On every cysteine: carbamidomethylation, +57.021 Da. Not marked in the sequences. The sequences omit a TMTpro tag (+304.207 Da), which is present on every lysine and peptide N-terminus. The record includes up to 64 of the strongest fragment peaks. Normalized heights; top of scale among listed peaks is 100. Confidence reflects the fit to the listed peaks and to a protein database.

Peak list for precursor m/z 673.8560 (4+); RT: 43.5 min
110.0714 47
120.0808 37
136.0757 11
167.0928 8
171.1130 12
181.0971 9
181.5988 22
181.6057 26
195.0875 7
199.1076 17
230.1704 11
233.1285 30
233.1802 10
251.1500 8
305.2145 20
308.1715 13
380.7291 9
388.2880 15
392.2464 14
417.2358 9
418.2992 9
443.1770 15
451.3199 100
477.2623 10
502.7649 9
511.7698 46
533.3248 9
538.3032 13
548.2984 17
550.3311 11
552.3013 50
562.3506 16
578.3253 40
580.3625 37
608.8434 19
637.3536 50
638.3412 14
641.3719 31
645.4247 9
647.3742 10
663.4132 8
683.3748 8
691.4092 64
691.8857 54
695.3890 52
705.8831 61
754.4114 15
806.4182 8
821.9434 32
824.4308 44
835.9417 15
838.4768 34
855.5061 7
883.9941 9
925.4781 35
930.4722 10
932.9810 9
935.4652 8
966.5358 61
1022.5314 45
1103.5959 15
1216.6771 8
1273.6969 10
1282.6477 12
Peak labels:
imm. H: 110.0714
imm. F: 120.0808
imm. Y: 136.0757
internal GH-CO: 167.0928
internal IG: 171.1130
internal PT-H2O: 181.0971
internal GH: 195.0875
internal PT: 199.1076
internal HI: 251.1500
whole tag: 305.2145
internal HIG: 308.1715
b1: 392.2464
internal PTED: 443.1770
y1: 451.3199
y6-H2O++: 502.7649
y6++: 511.7698
a2: 550.3311
b6++: 552.3013
y2-H2O: 562.3506
b2: 578.3253
y2: 580.3625
b7++: 608.8434
b8++: 637.3536
a3: 663.4132
b3: 691.4092
y3: 695.3890
b9++: 705.8831
b10++: 754.4114
y4-H2O: 806.4182
y4: 824.4308
b11++: 835.9417
b4: 838.4768
y5: 925.4781
b5: 966.5358
y6: 1022.5314
b6: 1103.5959
b7: 1216.6771
b8: 1273.6969
y8: 1282.6477
ID: SWLFQHIGHPYPTEDEK
How sure: very strong, 99%
Other contenders: none close
Mods: only the fixed ones
Backbone bonds with an ion: 16 of 16
Source protein: Homeobox protein PKNOX1 (Pknox1, O70477)
Residues: 276-292
Organism: Mus musculus
Order not fixed by the main ion series: none

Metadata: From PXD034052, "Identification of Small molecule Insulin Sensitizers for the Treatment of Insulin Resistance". Taxonomy: Mus musculus. Sample details: multiplex: pooled TMTpro-16plex channels of mixed experimental conditions. The proteins underwent trypsin digestion. MS instrument: Orbitrap Eclipse | fragmentation: HCD.